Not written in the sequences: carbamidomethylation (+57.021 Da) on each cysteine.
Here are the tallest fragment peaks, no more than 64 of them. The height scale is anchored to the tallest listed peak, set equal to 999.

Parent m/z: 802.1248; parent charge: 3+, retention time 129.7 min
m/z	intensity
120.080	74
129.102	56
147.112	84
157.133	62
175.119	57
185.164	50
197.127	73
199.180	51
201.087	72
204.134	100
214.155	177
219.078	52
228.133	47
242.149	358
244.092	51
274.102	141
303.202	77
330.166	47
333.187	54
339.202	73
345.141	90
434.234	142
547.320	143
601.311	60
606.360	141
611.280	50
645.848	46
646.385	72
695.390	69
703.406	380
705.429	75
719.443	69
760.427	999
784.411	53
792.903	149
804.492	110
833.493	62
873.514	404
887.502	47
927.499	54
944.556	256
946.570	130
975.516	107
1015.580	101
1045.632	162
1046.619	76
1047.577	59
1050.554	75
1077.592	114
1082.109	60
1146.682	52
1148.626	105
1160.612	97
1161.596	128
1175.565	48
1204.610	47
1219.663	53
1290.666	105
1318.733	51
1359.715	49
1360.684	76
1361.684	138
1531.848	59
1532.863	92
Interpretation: AGLPPGLLNIVTGDAAAIGGVLTASR, firm
Modified residues: none | Calculated monoisotopic mass: 2403.3486 Da | Mass error: +1.7 ppm | Share of listed intensity explained: 62% | Neutral mass: 2403.353 Da | Residues the ladder does not order: A1-L3, P5-L7, G13-D14, A24-S25
Fragment assignments: {"175.119": "y_1", "333.187": "y_3", "434.234": "y_4", "547.320": "y_5", "646.385": "y_6", "703.406": "y_7", "760.427": "y_8", "873.514": "y_9", "944.556": "y_10", "1015.580": "y_11", "1359.715": "y_15", "1082.109": "y_23^2", "242.149": "b_3", "339.202": "b_4", "606.360": "b_7", "719.443": "b_8", "833.493": "b_9", "946.570": "b_10", "1045.632": "b_11", "1146.682": "b_12", "1318.733": "b_14", "1531.848": "b_17", "214.155": "a_3", "228.133": "internal LN", "244.092": "internal GDA", "274.102": "internal TGD", "345.141": "internal TGDA", "1532.863": "b_17 isotope"}

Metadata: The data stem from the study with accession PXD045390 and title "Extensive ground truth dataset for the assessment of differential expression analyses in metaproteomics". Cleaved with trypsin. The spectra come from Orbitrap Exploris 480, and fragmentation was by HCD.